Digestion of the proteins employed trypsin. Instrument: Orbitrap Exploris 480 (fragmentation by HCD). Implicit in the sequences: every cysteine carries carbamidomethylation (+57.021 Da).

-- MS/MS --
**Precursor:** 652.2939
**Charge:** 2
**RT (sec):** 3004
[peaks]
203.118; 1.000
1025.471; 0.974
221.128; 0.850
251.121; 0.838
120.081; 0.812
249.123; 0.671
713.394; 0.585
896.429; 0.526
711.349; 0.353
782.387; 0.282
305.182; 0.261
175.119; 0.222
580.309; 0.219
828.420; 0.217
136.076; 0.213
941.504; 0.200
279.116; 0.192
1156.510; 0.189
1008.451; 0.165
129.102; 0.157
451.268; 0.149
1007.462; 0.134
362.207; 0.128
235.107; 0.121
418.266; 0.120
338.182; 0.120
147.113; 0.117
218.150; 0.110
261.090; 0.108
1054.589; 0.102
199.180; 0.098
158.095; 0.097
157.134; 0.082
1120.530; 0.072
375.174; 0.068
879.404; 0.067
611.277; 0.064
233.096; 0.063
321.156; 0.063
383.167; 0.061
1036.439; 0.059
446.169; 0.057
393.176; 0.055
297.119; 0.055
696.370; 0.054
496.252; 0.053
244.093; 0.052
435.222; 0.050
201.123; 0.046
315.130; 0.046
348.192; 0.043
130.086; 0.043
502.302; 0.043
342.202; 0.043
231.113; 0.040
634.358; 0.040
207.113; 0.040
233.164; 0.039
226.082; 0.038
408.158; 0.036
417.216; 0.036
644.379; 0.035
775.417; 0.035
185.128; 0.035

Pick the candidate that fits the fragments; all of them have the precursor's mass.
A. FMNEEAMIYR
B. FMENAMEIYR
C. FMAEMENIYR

B
b and y ion matches: 7 for A, 11 for B and 6 for C.

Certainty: firm
Labelled peaks:
175.119 y1 +R
338.182 y2 +Y
451.268 y3 +I
580.309 y4 +E
711.349 y5 +M
782.387 y6 +A
896.429 y7 +N
1025.471 y8 +E
1156.510 y9 +M
279.116 b2 +FM
408.158 b3 +E
321.156 y2-NH3
879.404 y7-NH3
1007.462 y8-H2O
1008.451 y8-NH3
251.121 a2
226.082 internal EN-H2O
233.096 internal ME-CO
244.093 internal EN
261.090 internal ME
297.119 internal ENA-H2O
315.130 internal ENA
446.169 internal MENA
120.081 imm. F
136.076 imm. Y